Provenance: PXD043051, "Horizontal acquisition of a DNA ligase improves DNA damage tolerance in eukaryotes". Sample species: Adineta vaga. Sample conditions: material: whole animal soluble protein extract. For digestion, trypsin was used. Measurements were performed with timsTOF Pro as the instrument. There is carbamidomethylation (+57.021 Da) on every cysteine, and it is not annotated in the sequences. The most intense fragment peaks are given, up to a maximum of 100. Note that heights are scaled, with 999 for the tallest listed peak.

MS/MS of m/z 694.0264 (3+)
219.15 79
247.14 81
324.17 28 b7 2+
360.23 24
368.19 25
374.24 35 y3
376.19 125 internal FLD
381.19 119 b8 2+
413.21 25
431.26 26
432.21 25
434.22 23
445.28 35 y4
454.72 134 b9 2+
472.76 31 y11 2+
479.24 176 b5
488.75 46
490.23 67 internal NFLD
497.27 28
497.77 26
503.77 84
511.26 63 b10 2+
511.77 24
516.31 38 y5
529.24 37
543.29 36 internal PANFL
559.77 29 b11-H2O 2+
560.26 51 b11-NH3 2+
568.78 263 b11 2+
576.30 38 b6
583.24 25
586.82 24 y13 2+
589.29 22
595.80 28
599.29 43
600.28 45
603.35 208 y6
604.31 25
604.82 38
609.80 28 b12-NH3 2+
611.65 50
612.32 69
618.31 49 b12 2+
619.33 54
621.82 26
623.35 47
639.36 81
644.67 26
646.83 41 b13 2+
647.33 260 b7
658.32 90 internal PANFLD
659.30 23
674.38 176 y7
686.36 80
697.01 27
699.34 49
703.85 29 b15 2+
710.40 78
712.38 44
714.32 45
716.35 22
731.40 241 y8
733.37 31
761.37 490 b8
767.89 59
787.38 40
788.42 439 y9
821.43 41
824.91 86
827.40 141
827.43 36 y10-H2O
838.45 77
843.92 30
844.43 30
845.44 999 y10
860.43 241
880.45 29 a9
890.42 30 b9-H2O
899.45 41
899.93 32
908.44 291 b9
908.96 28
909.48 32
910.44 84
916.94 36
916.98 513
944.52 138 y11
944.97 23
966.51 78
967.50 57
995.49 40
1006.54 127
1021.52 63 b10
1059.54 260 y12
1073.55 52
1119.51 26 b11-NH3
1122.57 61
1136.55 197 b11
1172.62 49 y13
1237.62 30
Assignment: LHGGNPANFLDVGGGASAAQVK
Confidence: 0.99
Mods: none
Formula: C90H142N28O29
Calculated mass: 2079.0498 Da
Intensity explained: 61%
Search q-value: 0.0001
Neutral mass: 2079.057 Da